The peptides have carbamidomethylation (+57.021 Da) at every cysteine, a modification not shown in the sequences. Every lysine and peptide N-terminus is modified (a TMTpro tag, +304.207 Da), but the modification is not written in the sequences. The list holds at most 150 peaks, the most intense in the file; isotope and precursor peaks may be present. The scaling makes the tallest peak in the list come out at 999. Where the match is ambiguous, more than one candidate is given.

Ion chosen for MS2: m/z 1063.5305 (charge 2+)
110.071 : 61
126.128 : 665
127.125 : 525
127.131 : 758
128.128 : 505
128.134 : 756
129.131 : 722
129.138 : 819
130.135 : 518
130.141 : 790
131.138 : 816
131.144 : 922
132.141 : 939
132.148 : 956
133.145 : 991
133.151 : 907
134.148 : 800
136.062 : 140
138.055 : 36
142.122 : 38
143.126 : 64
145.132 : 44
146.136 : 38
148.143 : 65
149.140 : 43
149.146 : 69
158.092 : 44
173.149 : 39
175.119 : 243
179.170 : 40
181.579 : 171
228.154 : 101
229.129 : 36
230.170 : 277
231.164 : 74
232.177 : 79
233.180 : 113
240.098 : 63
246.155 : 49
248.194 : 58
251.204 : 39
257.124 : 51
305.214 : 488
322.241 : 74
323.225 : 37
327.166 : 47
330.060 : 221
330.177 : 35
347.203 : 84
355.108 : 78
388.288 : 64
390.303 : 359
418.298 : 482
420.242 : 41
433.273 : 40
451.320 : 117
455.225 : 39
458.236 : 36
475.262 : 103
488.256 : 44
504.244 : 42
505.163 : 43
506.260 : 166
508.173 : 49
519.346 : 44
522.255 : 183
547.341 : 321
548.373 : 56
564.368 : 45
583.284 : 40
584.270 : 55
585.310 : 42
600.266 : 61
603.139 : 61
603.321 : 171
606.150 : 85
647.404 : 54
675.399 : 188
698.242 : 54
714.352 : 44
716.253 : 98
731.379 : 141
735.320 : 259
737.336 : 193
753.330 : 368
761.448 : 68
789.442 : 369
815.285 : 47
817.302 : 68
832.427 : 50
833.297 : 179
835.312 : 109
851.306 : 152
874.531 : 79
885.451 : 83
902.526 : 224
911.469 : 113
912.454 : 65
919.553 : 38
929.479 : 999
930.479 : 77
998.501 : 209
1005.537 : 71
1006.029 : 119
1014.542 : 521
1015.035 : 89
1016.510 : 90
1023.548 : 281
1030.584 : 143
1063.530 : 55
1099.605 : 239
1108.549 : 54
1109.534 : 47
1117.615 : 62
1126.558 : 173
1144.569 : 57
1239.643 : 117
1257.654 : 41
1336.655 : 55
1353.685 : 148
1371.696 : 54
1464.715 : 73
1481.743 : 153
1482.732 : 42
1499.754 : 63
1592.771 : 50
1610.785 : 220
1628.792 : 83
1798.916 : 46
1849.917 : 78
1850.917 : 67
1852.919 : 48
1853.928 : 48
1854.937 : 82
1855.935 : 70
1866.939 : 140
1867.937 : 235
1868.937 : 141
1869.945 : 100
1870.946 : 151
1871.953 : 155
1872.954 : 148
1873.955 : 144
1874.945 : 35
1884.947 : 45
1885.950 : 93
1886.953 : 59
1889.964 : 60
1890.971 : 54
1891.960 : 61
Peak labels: 175.12: y(1) +R, 246.16: y(2) +A, 347.20: y(3) +T, 475.26: y(4) +Q, 603.32: y(5) +Q, 731.38: y(6) +Q, 832.43: y(7) +T, 929.48: y(8) +P, 418.30: b(1) +I, 547.34: b(2) +E, 675.40: b(3) +Q, 789.44: b(4) +N, 902.53: b(5) +L, 1030.58: b(6) +Q, 158.09: y(1)-NH3, 229.13: y(2)-NH3, 330.18: y(3)-NH3, 458.24: y(4)-NH3, 585.31: y(5)-H2O, 714.35: y(6)-NH3, 911.47: y(8)-H2O, 912.45: y(8)-NH3, 998.50: y(9)-H3PO4, 1126.56: y(10)-H3PO4, 1239.64: y(11)-H3PO4, 1353.69: y(12)-H3PO4, 1481.74: y(13)-H3PO4, 1610.79: y(14)-H3PO4, 1099.61: b(7)-H3PO4, 390.30: a(1), 519.35: a(2), 647.40: a(3), 761.45: a(4), 874.53: a(5), 1014.54: precursor-H3PO4(2+), 1063.53: precursor(2+), 257.12: int QQ, 327.17: int PTQ, 455.23: int PTQQ, 583.28: int PTQQQ, 305.21: intact tag, 126.13: tag reporter, 127.13: tag reporter, 127.13: tag reporter, 128.13: tag reporter, 128.13: tag reporter, 129.13: tag reporter, 129.14: tag reporter, 130.14: tag reporter, 130.14: tag reporter, 131.14: tag reporter, 131.14: tag reporter, 132.14: tag reporter, 132.15: tag reporter, 133.15: tag reporter, 133.15: tag reporter, 134.15: tag reporter, 930.48: y(8) M+1
Assignment: IEQNLQS[Phospho]PTQQQTAR
Certainty: 0.99
Modified residues: phosphorylation on S7
Chemical formula: C79[13C]7H146N25[15N]2O33P
Error: -1.2 ppm
Explained intensity: 70%
Bonds covered: 14 of 14
Species: Mus musculus
Precursor neutral mass: 2125.046 Da
Order not shown by the fragments: none

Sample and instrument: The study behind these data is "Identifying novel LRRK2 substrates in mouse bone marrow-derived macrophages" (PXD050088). The biological source of the sample is Mus musculus. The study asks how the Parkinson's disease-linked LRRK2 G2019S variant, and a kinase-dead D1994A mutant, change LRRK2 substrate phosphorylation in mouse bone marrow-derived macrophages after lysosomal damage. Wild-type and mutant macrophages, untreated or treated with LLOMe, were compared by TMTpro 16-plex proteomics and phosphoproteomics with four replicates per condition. Sample details: material: bone marrow-derived macrophages. Proteins were subjected to digestion with trypsin. Instrument: Orbitrap Eclipse, HCD.